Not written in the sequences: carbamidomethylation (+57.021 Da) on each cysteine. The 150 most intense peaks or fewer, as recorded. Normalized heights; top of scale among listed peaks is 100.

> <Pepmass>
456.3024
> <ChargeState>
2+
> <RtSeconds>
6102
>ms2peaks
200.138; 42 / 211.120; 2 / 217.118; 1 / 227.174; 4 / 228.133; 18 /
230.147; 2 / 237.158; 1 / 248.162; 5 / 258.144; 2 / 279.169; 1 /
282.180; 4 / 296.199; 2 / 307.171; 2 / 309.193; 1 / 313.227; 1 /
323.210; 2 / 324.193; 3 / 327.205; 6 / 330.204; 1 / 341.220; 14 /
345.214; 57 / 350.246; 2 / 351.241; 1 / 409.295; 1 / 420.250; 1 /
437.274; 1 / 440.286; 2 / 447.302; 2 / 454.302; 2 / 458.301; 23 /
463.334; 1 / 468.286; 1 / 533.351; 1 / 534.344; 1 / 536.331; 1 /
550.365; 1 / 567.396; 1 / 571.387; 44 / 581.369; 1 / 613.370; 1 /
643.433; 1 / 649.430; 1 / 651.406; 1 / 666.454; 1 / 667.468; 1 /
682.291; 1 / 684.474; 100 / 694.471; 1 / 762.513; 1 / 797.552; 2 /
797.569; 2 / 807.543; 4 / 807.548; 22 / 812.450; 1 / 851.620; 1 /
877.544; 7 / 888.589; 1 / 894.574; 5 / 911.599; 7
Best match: NLLLLPTK (99%)
Modified residues: none | Formula: C43H78N10O11 | Mass error: +5.6 ppm | Bond coverage: 6 of 7 | Neutral mass: 910.590 Da | Order not shown by the fragments: T7-K8
Assigned peaks: 200.138 a2 | 227.174 int. LL | 228.133 b2 | 230.147 y2-H2O | 248.162 y2 | 313.227 a3 | 323.210 b3-H2O | 324.193 b3-NH3 | 327.205 y3-H2O | 341.220 b3 | 345.214 y3 | 437.274 b4-NH3 | 440.286 y4-H2O | 447.302 parent-H2O^2+ | 454.302 b4 | 458.301 y4 | 550.365 b5-NH3 | 567.396 b5 | 571.387 y5 | 666.454 y6-H2O | 684.474 y6 | 797.552 y7 | 911.599 parent

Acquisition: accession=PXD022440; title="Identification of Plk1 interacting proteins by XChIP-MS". Source organism: Xenopus laevis. Conditions of this sample: material: chromatin immunoprecipitate from sperm nuclei replicated in egg extract; extract: formaldehyde cross-linked chromatin immunoprecipitation, in-gel tryptic digest. The protease here was trypsin. Instrument for these spectra: TripleTOF 4600.